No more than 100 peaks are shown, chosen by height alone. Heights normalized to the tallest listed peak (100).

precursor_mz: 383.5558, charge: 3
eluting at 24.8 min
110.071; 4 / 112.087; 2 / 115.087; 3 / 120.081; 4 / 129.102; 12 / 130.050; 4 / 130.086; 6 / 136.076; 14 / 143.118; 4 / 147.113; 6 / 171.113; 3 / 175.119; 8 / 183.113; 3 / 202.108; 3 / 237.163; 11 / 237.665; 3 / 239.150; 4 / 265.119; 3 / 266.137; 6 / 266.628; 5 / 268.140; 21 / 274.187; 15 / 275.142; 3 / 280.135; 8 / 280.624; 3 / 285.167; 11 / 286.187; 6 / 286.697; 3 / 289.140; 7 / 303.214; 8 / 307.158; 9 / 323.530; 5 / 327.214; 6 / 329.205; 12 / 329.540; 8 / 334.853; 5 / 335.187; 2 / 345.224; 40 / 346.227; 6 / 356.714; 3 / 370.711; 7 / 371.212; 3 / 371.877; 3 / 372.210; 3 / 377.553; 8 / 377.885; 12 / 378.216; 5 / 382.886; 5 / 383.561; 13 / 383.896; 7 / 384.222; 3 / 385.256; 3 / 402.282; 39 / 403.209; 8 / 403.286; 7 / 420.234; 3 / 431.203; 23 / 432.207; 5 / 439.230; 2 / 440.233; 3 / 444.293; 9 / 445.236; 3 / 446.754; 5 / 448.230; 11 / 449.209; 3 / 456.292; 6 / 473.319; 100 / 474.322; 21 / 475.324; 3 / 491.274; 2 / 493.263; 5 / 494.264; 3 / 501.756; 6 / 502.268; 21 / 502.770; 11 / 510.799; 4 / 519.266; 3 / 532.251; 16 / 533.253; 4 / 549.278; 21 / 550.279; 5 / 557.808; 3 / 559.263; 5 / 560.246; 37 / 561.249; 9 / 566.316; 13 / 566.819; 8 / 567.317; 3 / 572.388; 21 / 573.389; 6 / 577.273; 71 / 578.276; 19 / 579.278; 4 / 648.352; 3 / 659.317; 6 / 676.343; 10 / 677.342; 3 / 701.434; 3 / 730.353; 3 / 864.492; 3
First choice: QRYEVAVRK [firm, 99%]
PTMs: none
Precursor mass error: -0.5 ppm
Share of listed intensity explained: 65%
Order taken from the database: none
Annotated peaks:
y(4): 473.319
b(4): 577.273
y(3): 402.282
b(4)-NH3: 560.246
b(3)-NH3: 431.203
y(5): 572.388
y(4) isotope: 474.322
a(4): 549.278
b(2)-NH3: 268.140
b(4) isotope: 578.276
immonium Y: 136.076
y(1)-H2O: 129.102
p-NH3+++: 377.885
y(4)++: 237.163
b(2): 285.167
b(3): 448.230
b(5): 676.343
b(4)-NH3 isotope: 561.249
p-H2O+++: 377.553
y(2): 303.214
b(4)-H2O++: 280.135
y(3) isotope: 403.286
b(4)++: 289.140
y(4)-NH3: 456.292
y(2)-NH3: 286.187
y(5) isotope: 573.389
b(5)-NH3: 659.317
y(1): 147.113
y(1)-NH3: 130.086
int AVR: 327.214
p-NH3+++ isotope: 378.216
b(3)-NH3 isotope: 432.207
a(4) isotope: 550.279
b(4)-H2O: 559.263
b(8)-NH3++: 493.263
y(8)++: 510.799
int VA-CO: 143.118
b(4) 2nd isotope: 579.278
y(3)-NH3: 385.256
y(5)++: 286.697
b(5) isotope: 677.342
int VA: 171.113
b(4)-NH3++: 280.624
y(6): 701.434
b(6)-NH3: 730.353
y(7): 864.492
a(3): 420.234
y(4)++ isotope: 237.665
y(4) 2nd isotope: 475.324
immonium R-NH3: 112.087

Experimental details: The sample is from Homo sapiens. Sample details: extract: HLA-I bound peptides (immunoprecipitation). Data were acquired on peptides that had not been treated with a protease. Acquired on Orbitrap Fusion Lumos with HCD.